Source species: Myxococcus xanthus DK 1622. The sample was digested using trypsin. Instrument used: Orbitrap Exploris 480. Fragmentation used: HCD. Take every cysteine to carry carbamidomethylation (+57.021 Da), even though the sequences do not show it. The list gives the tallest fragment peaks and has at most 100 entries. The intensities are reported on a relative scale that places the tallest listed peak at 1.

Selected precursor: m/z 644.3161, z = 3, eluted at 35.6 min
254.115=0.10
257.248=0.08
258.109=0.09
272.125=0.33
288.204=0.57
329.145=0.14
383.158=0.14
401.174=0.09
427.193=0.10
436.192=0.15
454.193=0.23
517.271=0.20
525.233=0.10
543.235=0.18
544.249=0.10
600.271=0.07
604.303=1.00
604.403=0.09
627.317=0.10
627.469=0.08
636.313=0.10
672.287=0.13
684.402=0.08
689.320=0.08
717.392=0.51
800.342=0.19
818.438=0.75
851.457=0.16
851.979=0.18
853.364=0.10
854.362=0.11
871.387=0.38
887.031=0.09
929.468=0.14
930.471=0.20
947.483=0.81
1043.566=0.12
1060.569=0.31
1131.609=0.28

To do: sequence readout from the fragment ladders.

The 3+ precursor ion, m/z 644.3161, has neutral mass 1929.926 Da.

y ladder as read from the C-terminus, with water plus a proton (19.018) as the base:
y2 288.204: +269.186 = perhaps L/I + R (order unknown)
y4 517.271: +229.067 = perhaps D + N (order unknown)
y5 604.303: +87.032 = S
y6 717.392: +113.089 = L/I
y7 818.438: +101.046 = T
y8 947.483: +129.045 = E
y9 1060.569: +113.086 = L/I
y10 1131.609: +71.040 = A
Interval from the last y ion to the full peptide (MH+): 799.32 = a stretch that the mass alone does not identify

Reading from the N-terminal end, the b series starts at a proton (1.007):
b? 272.125: +271.118 = perhaps D + R (order unknown)
b? 401.174: +129.049 = E
b? 543.235: +142.061 = maybe A + A
b? 672.287: +129.052 = E
b? 800.342: +128.055 = Q
b? 871.387: +71.045 = A

Result: [gap 271.118]E[gap 142.061]EQALETLS[gap 229.067][gap 269.186], incomplete where a mass is shown. Read L as L or I.

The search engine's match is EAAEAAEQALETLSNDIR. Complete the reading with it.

271.118 Da is EAA, whose residues add up to 271.117.
142.061 Da is AA, whose residues add up to 142.074.
229.067 Da is ND, whose residues add up to 229.070.
269.186 Da is IR, whose residues add up to 269.185.
The whole peptide comes to 1929.928 Da, against 1929.926 measured.

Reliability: almost certain
Fragment matches: {"254.115": "b3-H2O", "258.109": "int(EQ)", "272.125": "b3", "288.204": "y2", "329.145": "int(AEQ)", "383.158": "b4-H2O", "401.174": "b4", "454.193": "b5-H2O", "517.271": "y4", "525.233": "b6-H2O", "543.235": "b6", "604.303": "y5", "672.287": "b7", "717.392": "y6", "800.342": "b8", "818.438": "y7", "853.364": "b9-H2O", "854.362": "b9-NH3", "871.387": "b9", "929.468": "y8-H2O", "930.471": "y8-NH3", "947.483": "y8", "1060.569": "y9", "1131.609": "y10"}